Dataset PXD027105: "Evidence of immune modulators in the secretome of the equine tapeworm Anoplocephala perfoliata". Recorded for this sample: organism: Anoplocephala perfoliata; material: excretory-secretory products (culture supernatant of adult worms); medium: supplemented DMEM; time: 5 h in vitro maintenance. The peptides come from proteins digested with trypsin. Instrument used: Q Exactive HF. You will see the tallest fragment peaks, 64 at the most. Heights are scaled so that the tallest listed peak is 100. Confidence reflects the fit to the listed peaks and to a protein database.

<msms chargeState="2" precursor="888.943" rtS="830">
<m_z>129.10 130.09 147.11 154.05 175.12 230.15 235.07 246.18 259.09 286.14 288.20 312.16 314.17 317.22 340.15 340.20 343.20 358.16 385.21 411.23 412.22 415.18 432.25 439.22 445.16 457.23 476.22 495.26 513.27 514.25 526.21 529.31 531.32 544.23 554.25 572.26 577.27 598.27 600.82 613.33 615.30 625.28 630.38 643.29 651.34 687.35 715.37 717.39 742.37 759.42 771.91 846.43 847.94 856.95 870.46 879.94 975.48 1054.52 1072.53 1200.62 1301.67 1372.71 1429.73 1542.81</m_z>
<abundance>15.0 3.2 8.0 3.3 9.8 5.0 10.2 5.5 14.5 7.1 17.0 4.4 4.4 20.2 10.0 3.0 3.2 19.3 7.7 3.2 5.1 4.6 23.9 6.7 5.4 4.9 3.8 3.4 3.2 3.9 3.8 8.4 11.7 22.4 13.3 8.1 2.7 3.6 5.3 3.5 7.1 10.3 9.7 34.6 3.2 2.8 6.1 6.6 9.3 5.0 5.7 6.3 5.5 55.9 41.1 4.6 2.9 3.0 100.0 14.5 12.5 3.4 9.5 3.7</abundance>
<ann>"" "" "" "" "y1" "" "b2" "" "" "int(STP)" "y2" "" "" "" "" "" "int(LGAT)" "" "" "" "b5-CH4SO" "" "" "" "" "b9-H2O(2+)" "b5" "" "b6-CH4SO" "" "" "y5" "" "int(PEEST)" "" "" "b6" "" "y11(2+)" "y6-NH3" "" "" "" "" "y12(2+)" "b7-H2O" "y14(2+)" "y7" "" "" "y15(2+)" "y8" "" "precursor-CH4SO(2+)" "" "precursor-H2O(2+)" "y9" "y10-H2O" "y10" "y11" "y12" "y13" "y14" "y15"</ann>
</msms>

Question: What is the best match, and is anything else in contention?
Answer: SM[+15.9949]LGATKPEESTPGSLR (0.99)

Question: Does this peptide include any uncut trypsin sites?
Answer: Missed cleavages: none.

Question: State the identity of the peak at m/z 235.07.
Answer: The identity of the m/z 235.07 peak is b2: the first 2 residues (SM), charge 1+.